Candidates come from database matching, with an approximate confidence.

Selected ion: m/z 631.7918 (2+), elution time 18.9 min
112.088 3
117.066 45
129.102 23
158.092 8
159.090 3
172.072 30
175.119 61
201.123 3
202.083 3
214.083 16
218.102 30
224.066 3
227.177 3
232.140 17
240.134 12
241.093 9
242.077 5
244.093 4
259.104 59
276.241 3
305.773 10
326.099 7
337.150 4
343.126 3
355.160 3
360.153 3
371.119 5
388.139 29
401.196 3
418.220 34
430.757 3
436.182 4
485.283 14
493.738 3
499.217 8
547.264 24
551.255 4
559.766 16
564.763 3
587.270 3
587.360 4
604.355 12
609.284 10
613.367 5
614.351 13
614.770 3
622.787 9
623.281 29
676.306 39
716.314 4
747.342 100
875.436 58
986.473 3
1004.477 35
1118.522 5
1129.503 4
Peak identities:
- y1+, 175.119
- y2+, 232.140
- y3+, 418.220
- y4+, 547.264
- y5+, 676.306
- y6+, 747.342
- y7+, 875.436
- y8+, 1004.477
- y9+, 1118.522
- y9++, 559.766
- b2+, 259.104
- b6+, 716.314
- y1-NH3+, 158.092
- y3-NH3+, 401.196
- y8-H2O+, 986.473
- y8-H2O++, 493.738
- y9-NH3++, 551.255
- b2-H2O+, 241.093
- b2-NH3+, 242.077
- b3-NH3+, 371.119
- b4-NH3+, 499.217
- a1+, 117.066
- a3+, 360.153
- precursor-H2O++, 622.787
- precursor-NH3++, 623.281
- int NE, 244.093
- Imm-R-NH3, 112.088
- Imm-W, 159.090
Best hit: (+57.02)-SNEKAEEWGR (prob. 80%)

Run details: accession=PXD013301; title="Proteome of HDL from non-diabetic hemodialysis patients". Organism: Homo sapiens. Experimental condition: material: HDL from plasma; clinical group: hemodialysis, non-diabetic. Enzyme: trypsin. Instrument = Q Exactive.